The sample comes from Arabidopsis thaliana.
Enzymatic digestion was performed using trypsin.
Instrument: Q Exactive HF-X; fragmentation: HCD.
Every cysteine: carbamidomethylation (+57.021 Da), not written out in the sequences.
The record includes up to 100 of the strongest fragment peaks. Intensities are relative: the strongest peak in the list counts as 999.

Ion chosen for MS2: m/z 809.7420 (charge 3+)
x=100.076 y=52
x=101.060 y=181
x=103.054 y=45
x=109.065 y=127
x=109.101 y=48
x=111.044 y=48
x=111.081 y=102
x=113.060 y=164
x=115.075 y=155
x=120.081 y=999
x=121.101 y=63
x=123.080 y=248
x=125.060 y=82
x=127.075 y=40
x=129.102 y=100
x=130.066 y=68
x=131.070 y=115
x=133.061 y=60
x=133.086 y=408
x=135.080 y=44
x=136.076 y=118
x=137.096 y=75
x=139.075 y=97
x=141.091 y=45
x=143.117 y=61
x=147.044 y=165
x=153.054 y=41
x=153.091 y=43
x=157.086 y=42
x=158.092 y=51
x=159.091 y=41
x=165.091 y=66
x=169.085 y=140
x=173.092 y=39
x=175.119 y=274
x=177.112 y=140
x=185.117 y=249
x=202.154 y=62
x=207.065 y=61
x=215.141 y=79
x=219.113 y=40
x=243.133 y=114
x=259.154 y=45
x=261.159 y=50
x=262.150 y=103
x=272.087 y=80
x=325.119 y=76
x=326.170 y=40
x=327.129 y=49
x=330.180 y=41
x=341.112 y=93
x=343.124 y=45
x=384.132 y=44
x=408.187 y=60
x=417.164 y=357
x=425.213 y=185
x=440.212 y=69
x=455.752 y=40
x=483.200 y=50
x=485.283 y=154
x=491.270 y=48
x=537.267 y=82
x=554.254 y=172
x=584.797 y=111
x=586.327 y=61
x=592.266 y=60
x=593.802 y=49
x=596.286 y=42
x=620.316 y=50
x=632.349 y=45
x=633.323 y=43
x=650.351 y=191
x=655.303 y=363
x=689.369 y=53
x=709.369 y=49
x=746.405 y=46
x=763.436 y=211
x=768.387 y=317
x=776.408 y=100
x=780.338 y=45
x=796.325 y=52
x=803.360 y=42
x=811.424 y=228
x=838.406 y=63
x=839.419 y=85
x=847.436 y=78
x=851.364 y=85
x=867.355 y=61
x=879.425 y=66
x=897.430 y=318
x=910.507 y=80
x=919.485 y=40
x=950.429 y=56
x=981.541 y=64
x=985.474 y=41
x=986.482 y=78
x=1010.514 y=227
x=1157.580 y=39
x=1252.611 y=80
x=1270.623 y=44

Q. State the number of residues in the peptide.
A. Residue count: 21.

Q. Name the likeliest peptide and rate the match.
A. LPDNPIIFASDSFLELTEYSR
ID confidence: very strong
Not ruled out: none found

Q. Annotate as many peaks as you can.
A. 120.081 imm. F | 136.076 imm. Y | 158.092 y1-NH3 | 175.119 y1 | 262.150 y2 | 326.170 b3 | 327.129 int PDN | 408.187 y3-NH3 | 425.213 y3 | 440.212 b4 | 537.267 b5 | 554.254 y4 | 633.323 b6-NH3 | 650.351 b6 | 655.303 y5 | 746.405 b7-NH3 | 763.436 b7 | 768.387 y6 | 879.425 y7-H2O | 897.430 y7 | 910.507 b8 | 981.541 b9 | 1010.514 y8 | 1157.580 y9 | 1252.611 b12-H2O | 1270.623 b12

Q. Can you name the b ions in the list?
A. b3, b4, b5, b6, b7, b8, b9 and b12.

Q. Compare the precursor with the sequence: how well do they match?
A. Error +1.5 ppm vs. calculated m/z 809.7408.

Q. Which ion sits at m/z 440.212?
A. m/z 440.212 is identified as b4, representing the first 4 residues (LPDN), charge 1+.